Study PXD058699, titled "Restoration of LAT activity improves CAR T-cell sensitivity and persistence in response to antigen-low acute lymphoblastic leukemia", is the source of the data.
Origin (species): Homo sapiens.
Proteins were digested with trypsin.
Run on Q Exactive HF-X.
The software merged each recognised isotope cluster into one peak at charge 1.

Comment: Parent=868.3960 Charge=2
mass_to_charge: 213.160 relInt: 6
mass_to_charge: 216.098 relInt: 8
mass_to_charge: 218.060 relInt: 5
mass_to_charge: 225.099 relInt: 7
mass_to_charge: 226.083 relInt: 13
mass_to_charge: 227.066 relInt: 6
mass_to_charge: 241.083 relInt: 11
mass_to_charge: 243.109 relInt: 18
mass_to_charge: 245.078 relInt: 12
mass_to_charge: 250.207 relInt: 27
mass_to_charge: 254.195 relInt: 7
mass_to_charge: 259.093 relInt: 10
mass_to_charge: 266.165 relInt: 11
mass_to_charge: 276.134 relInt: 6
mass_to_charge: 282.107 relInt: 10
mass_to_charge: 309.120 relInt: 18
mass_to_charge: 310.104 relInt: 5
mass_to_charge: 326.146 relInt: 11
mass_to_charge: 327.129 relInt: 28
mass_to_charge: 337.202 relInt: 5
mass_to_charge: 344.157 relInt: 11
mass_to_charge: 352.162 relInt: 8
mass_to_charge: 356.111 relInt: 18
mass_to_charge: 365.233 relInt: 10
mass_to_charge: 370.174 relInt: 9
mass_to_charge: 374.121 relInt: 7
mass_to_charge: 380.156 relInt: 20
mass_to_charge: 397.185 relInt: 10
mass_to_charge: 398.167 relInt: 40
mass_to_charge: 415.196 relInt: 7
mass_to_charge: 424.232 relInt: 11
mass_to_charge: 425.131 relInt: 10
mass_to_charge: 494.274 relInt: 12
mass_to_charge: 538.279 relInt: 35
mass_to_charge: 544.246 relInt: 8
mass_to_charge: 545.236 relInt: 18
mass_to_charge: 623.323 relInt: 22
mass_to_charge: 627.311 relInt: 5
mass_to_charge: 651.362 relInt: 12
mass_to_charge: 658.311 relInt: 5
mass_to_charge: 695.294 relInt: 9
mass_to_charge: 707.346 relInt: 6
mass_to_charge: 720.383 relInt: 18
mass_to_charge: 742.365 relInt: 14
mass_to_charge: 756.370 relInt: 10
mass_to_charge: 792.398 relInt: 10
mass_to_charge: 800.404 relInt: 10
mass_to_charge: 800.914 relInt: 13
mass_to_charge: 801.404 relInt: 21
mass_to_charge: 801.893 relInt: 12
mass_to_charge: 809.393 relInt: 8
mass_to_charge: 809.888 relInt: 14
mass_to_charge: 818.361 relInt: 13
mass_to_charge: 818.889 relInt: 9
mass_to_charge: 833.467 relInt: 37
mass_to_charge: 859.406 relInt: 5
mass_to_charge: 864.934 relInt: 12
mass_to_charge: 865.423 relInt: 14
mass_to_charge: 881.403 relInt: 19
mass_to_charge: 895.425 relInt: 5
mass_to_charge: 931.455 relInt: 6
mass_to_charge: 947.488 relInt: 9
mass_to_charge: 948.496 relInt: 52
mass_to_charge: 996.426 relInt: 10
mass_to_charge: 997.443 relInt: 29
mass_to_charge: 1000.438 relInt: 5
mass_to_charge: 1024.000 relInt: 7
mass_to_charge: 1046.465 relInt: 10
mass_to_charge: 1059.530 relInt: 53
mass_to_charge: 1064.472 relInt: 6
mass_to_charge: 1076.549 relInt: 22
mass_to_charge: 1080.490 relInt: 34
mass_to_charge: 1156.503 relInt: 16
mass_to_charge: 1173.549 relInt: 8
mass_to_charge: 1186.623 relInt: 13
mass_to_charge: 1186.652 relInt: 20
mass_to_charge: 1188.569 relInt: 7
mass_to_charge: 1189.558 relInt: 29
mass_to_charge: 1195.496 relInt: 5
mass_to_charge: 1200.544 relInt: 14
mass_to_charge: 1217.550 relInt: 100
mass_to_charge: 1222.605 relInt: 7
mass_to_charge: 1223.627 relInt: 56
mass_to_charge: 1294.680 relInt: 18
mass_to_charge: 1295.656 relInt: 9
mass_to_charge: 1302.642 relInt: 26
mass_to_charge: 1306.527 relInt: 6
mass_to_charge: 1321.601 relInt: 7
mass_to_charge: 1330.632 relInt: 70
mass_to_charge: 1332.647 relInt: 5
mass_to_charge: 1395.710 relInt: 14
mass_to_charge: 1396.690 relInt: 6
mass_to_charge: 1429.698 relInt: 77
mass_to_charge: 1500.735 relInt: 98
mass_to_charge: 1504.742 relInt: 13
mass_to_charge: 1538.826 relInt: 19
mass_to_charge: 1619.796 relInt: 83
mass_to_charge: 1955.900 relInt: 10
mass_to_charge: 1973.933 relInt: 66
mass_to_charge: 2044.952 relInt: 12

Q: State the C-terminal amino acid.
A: Lysine, K.

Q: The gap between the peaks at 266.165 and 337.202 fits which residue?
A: The difference is 71.037, which corresponds to alanine (A), residue mass 71.037.

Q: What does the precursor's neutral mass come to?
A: Mass (neutral) 1734.777 Da, computed as (m/z − 1.00728) × 2.

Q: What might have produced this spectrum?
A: {"QNTAFQDLS(ph)INSADK(+4)": "very high, 99%"}

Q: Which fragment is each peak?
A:
m/z 225.099: b2-H2O
m/z 226.083: b2-NH3
m/z 243.109: b2
m/z 266.165: y2
m/z 326.146: b3-H2O
m/z 327.129: b3-NH3
m/z 337.202: y3
m/z 344.157: b3
m/z 397.185: b4-H2O
m/z 398.167: b4-NH3
m/z 415.196: b4
m/z 424.232: y4
m/z 538.279: y5
m/z 545.236: b5-NH3
m/z 651.362: y6
m/z 720.383: y7-H3PO4
m/z 818.361: y7
m/z 833.467: y8-H3PO4
m/z 948.496: y9-H3PO4
m/z 1046.465: y9
m/z 1076.549: y10-H3PO4
m/z 1223.627: y11-H3PO4
m/z 1321.601: y11
m/z 1395.710: y13-H3PO4

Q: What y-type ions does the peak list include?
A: y2, y3, y4, y5, y6, y7, y9 and y11.